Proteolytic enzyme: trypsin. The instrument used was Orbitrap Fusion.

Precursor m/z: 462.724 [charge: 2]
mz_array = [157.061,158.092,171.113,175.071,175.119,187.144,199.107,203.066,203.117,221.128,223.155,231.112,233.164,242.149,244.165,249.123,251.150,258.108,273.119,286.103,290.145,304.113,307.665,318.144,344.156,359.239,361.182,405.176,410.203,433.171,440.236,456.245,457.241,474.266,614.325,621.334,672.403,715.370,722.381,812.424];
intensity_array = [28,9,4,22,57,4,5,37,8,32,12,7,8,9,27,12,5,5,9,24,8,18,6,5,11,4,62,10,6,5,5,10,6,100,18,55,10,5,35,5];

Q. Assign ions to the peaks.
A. y1 = 175.119, y2 = 290.145, y3 = 361.182, y4 = 474.266, y5 = 621.334, y6 = 722.381, b2 = 203.066, b3 = 304.113, y1-NH3 = 158.092, y2-NH3 = 273.119, y3-NH3 = 344.156, y4-NH3 = 457.241, y7-H2O(2+) = 410.203, b3-H2O = 286.103, b4-H2O = 433.171, a2 = 175.071, internal TF-CO = 221.128, internal TF-H2O = 231.112, internal TF = 249.123

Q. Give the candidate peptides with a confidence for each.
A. SDTFIADR
Match confidence: 0.99
Lower-ranked matches: none close

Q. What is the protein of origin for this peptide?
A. Outer membrane protein assembly factor BamA (bamA, Q5LSU6, Ruegeria pomeroyi), residues 232 to 239.